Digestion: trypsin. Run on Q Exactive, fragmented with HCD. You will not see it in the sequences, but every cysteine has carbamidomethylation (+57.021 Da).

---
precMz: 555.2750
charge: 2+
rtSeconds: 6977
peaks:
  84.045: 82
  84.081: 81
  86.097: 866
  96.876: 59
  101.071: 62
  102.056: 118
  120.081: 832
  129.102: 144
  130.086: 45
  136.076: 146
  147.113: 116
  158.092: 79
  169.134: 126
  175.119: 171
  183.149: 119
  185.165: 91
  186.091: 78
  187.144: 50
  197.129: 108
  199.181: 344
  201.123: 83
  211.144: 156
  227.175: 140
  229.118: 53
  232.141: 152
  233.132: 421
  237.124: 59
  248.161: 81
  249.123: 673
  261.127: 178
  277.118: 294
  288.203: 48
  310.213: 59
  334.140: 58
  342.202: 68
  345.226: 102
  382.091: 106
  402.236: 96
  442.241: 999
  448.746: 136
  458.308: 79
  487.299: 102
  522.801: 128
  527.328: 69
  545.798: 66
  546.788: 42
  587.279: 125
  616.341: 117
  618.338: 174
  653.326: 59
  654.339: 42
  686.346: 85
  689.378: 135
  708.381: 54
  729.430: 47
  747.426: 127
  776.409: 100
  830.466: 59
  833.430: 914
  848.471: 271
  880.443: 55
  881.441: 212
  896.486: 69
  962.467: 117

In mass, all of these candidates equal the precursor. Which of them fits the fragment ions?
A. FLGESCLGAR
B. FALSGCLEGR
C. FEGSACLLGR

Answer C: FEGSACLLGR.

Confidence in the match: secure
Fragment assignments:
mz,ion
833.43,y8
86.10,imm. L/I
120.08,imm. F
249.12,a2
199.18,int. LL-CO
277.12,b2
618.34,y5
175.12,y1
232.14,y2
227.18,int. LL
689.38,y6
102.06,imm. E
962.47,y9
345.23,y3
776.41,y7
84.05,imm. E-H2O
158.09,y1-NH3
458.31,y4
334.14,b3